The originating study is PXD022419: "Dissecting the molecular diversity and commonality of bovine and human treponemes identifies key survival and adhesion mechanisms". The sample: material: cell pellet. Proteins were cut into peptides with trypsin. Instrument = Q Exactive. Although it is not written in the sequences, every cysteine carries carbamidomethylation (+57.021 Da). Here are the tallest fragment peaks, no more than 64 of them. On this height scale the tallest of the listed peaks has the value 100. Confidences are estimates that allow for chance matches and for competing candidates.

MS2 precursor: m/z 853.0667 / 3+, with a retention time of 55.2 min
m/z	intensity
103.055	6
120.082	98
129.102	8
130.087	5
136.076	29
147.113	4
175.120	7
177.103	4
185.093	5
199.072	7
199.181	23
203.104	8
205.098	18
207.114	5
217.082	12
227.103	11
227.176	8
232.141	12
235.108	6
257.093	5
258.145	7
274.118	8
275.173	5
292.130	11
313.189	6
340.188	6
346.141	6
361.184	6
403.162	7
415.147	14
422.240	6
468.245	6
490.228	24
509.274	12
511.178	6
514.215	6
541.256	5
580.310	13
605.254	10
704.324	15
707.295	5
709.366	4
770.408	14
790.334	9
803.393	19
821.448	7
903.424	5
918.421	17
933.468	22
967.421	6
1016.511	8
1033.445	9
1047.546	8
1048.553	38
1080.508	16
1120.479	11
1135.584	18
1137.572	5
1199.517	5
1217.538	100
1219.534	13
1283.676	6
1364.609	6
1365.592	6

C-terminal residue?
Arginine [R].

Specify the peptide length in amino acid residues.
It has 22 residues.

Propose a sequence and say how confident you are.
LINKDDAYM(ox)IFPSDDVVDEEGR (confidence 0.99)

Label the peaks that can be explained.
175.120  y(1)
232.141  y(2)
361.184  y(3)
490.228  y(4)
605.254  y(5)
704.324  y(6)
803.393  y(7)
918.421  y(8)
1033.445  y(9)
1120.479  y(10)
1217.538  y(11)
1364.609  y(12)
227.176  b(2)
770.408  b(7)
933.468  b(8)
1080.508  b(9)
1199.517  y(11)-H2O
1016.511  b(9)-CH4SO
199.181  a(2)
185.093  int(PS)
207.114  int(AY-CO)
235.108  int(AY)
415.147  int(PSDD)
514.215  int(PSDDV)
120.082  Imm-F
136.076  Imm-Y

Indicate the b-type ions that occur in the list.
b2, b7, b8 and b9.

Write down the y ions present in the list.
y1, y2, y3, y4, y5, y6, y7, y8, y9, y10, y11 and y12.